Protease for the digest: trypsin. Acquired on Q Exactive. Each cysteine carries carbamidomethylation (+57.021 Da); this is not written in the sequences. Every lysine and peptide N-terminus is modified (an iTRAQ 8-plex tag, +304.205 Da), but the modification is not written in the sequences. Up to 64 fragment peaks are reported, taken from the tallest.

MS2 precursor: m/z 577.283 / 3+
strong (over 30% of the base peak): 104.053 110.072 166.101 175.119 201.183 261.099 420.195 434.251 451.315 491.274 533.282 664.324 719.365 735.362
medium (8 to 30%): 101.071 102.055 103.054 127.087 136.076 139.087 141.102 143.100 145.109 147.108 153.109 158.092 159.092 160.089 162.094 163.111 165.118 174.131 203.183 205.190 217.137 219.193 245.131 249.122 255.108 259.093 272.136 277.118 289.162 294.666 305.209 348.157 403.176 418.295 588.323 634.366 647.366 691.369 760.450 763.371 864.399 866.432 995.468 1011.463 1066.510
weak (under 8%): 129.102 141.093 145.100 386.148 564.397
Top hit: EGPMFEAMIMNR (confidence 99%)
Elemental formula: C67[13C]7H120N19[15N]O21S3 | Calculated mass: 1728.8304 Da | Share of listed intensity explained: 56% | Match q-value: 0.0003 | Measured neutral mass: 1728.827 Da | Order not shown by the fragments: none
Assigned peaks:
| m/z | ion |
|---|---|
| 491.274 | b(2) |
| 719.365 | b(4) |
| 434.251 | b(1) |
| 175.119 | y(1) |
| 735.362 | y(6) |
| 533.282 | y(4) |
| 664.324 | y(5) |
| 104.053 | imm(M) |
| 420.195 | y(3) |
| 102.055 | imm(E) |
| 691.369 | a(4) |
| 277.118 | int FE |
| 272.136 | y(2)-NH3 |
| 305.209 | cleaved tag |
| 217.137 | int MI-CO |
| 864.399 | y(7) |
| 289.162 | y(2) |
| 158.092 | y(1)-NH3 |
| 995.468 | b(6) |
| 588.323 | b(3) |
| 866.432 | b(5) |
| 1011.463 | y(8) |
| 249.122 | int FE-CO |
| 403.176 | y(3)-NH3 |
| 245.131 | int MI |
| 1066.510 | b(7) |